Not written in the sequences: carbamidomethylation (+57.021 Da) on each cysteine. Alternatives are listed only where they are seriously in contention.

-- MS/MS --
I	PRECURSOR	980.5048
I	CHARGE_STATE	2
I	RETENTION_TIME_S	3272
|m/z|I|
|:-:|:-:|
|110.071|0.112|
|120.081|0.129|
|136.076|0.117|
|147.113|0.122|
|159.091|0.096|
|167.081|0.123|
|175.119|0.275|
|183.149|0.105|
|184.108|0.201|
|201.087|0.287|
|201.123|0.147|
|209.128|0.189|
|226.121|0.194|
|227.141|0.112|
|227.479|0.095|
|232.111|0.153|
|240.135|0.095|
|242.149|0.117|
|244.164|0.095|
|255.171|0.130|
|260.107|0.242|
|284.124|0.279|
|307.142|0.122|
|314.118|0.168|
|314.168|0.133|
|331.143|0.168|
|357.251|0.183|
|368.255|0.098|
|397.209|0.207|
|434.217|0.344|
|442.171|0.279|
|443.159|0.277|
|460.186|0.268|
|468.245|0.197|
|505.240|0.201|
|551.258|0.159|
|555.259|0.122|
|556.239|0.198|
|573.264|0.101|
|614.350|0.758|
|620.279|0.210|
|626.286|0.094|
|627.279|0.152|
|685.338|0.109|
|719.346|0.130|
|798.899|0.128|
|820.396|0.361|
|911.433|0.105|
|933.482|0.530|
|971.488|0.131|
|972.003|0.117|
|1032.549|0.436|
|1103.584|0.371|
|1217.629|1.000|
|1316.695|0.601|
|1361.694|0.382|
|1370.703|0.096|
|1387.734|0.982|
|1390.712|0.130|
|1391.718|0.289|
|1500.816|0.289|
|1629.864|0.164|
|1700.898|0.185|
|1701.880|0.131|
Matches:
1. QMAEIAVNAVLTVADMQR | near certain, 99%
Molecular formula: C82H142N24O27S2
Calculated mass: 1958.9918 Da
Share of listed intensity explained: 61%
Bonds covered: 14 of 17
From protein: T-complex protein 1 subunit epsilon (CCT5, F1MWD3)
Position in protein: 184-201
Measured neutral mass: 1958.995 Da
Fragment annotation:
* 1217.63 = y(11)
* 1387.73 = y(13)
* 1316.70 = y(12)
* 933.48 = y(8)
* 1032.55 = y(9)
* 1103.58 = y(10)
* 820.40 = y(7)
* 434.22 = y(3)
* 1500.82 = y(14)
* 201.09 = int(AE)
* 442.17 = b(4)-H2O
* 443.16 = b(4)-NH3
* 175.12 = y(1)
* 460.19 = b(4)
* 260.11 = b(2)
* 620.28 = y(5)
* 556.24 = b(5)-NH3
* 1700.90 = y(16)
* 314.12 = b(3)-NH3
* 331.14 = b(3)
* 1629.86 = y(15)
* 232.11 = a(2)
* 627.28 = b(6)-NH3
* 201.12 = int(TV)
* 314.17 = int(AEI)
* 971.49 = precursor-H2O²⁺
* 719.35 = y(6)
* 555.26 = b(5)-H2O
* 911.43 = b(9)-NH3
* 573.26 = b(5)
* 1370.70 = y(13)-NH3

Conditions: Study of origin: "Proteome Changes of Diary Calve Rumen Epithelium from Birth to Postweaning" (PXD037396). Taxonomy: Bos taurus. Conditions of this sample: strain: Holstein; material: rumen epithelium. Enzyme: trypsin. The instrument was Q Exactive HF, and the fragmentation method was HCD.